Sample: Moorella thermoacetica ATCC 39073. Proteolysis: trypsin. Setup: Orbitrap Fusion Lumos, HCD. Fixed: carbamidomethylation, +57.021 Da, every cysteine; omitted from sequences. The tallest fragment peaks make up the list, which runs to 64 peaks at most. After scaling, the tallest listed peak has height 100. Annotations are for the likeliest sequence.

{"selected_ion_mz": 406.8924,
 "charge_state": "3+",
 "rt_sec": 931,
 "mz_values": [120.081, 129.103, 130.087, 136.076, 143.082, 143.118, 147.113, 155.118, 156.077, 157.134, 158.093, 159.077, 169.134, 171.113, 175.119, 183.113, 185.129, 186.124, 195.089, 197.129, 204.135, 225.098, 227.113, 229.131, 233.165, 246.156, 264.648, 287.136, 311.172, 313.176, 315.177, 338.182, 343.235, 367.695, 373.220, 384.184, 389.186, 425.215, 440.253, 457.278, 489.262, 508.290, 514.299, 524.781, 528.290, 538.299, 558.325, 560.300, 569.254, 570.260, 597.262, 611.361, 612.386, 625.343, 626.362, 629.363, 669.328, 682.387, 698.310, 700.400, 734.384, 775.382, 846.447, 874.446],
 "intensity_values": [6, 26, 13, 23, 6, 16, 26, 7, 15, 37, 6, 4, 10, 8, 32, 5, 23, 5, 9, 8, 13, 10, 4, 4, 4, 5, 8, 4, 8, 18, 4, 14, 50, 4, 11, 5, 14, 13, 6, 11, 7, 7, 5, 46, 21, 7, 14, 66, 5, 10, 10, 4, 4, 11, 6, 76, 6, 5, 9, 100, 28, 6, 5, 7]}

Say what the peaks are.
m/z 136.076: immonium Y
m/z 143.118: a2
m/z 158.093: y1-17
m/z 171.113: b2
m/z 175.119: y1
m/z 229.131: y2-17
m/z 246.156: y2
m/z 311.172: b4-18
m/z 315.177: internal ASR
m/z 367.695: y6(2+)
m/z 489.262: y8(2+)
m/z 508.290: y4
m/z 524.781: y9(2+)
m/z 560.300: y10(2+)
m/z 734.384: y6
m/z 846.447: a8
m/z 874.446: b8

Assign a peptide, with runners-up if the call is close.
VAASRPEYVAR (prob. 99%)

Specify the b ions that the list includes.
b2 and b8.

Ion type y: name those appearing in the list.
y1, y2, y4, y6, y8, y9 and y10.

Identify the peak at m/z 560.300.
At m/z 560.300 the ion is y10(2+), which denotes the last 10 residues (AASRPEYVAR), charge 2+.